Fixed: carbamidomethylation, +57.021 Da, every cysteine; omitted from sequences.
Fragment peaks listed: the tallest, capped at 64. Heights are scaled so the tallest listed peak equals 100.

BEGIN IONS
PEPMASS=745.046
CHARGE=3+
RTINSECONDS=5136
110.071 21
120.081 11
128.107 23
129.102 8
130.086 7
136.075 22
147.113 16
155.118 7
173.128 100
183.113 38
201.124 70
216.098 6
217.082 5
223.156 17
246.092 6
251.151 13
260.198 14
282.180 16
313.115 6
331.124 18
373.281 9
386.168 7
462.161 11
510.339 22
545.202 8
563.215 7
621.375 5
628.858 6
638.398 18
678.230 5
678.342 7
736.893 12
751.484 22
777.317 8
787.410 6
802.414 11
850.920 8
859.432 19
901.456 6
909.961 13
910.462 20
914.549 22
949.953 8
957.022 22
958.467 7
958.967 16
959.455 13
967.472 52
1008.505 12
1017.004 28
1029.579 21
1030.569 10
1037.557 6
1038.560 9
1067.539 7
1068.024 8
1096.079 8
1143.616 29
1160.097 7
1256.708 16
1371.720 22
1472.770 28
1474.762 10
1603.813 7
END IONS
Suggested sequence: VTVN(+0.98)TNMTDLNDYLQHILK [98%]
PTMs: deamidation on N4
Molecular formula: C97H157N25O33S
Intensity explained: 81%
Organism: Mus musculus
Neutral mass: 2232.116 Da
Order taken from the database: none
Fragment matches: 110.07: H immonium | 129.10: y1-H2O | 130.09: y1-NH3 | 136.08: Y immonium | 147.11: y1 | 173.13: a2 | 183.11: b2-H2O | 201.12: b2 | 216.10: int. TN | 217.08: int. N(+0.98)T | 223.16: int. HI-CO | 246.09: int. NM | 251.15: int. HI | 260.20: y2 | 282.18: b3-H2O | 313.12: int. N(+0.98)TN-H2O | 331.12: int. N(+0.98)TN | 373.28: y3 | 510.34: y4 | 621.38: y5-NH3 | 628.86: y10++ | 638.40: y5 | 678.34: y17+++ | 736.89: y12++ | 751.48: y6 | 802.41: y13++ | 850.92: y14-NH3++ | 859.43: y14++ | 901.46: y15-NH3++ | 909.96: y15++ | 910.46: y15++ isotope | 914.55: y7 | 958.47: y16-H2O++ | 958.97: y16-NH3++ | 967.47: y16++ | 1008.51: y17-NH3++ | 1017.00: y17++ | 1029.58: y8 | 1067.54: y18++ | 1143.62: y9 | 1256.71: y10 | 1371.72: y11 | 1472.77: y12 | 1603.81: y13

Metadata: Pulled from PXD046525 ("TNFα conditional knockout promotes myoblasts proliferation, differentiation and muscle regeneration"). Biological source: Mus musculus. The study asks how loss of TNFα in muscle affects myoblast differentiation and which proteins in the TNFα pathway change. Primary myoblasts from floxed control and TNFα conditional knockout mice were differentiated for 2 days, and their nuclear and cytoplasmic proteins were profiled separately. Experimental condition: material: primary myoblasts; genotype: floxed control (Tnf flox); time: 2 days differentiation; extract: cytoplasmic protein fraction. The sample was digested using trypsin. The mass spectrometer used was Orbitrap Exploris 480, with HCD as the fragmentation method.